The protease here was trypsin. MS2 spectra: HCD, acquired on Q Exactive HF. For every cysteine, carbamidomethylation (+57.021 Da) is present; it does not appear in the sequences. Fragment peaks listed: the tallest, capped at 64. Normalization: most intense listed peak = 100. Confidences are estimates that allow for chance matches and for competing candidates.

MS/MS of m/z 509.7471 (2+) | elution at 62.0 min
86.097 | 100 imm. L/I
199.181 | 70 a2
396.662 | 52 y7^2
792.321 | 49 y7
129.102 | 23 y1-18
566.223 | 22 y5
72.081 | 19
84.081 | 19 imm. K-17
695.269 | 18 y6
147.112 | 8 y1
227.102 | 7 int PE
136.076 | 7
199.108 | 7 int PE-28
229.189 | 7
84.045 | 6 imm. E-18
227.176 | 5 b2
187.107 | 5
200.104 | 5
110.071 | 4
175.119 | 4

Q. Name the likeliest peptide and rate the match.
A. LIPEDSGCK
Match confidence: 99%
Not ruled out: -